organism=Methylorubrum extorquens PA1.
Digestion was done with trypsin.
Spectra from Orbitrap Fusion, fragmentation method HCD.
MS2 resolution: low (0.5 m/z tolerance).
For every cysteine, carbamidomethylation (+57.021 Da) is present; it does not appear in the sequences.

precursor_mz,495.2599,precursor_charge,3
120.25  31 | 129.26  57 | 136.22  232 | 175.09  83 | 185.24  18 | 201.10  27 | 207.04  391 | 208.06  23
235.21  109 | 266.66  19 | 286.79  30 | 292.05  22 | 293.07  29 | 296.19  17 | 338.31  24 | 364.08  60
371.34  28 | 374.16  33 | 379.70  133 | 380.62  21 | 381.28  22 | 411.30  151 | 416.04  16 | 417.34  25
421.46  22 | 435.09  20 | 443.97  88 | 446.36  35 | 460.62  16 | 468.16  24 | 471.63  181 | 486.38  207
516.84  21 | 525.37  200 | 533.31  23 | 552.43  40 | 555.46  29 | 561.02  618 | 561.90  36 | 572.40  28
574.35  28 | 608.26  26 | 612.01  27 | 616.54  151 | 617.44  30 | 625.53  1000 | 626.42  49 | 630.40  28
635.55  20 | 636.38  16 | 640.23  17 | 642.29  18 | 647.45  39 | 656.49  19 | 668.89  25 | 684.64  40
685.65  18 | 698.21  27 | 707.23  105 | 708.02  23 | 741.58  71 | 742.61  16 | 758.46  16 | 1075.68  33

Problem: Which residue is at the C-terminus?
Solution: The residue is arginine (R).

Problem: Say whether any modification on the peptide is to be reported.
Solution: No.

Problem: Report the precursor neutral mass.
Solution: Neutral mass = 3 × (m/z − 1.00728) = 1482.758 Da.

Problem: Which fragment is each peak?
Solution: 175.09 -> y1, 572.40 -> y5, 286.79 -> y5^2, 758.46 -> y7, 379.70 -> y7^2, 443.97 -> y8^2, 525.37 -> y9^2, 561.02 -> y10^2, 625.53 -> y11^2, 707.23 -> y12^2, 471.63 -> y12^3, 235.21 -> b2, 364.08 -> b3, 616.54 -> y11-H2O^2, 411.30 -> y11-H2O^3, 207.04 -> a2, 136.22 -> immonium Y

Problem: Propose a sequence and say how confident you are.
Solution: AYEAYKGEIAGRR
Certainty: firm
Runners-up: none

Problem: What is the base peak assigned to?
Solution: The peak at m/z 625.53 comes from y11^2, that is, the last 11 residues (EAYKGEIAGRR), charge 2+.

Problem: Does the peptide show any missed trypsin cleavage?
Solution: 2: after K6 and R12.

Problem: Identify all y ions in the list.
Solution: y1, y5, y7, y8, y9, y10, y11 and y12.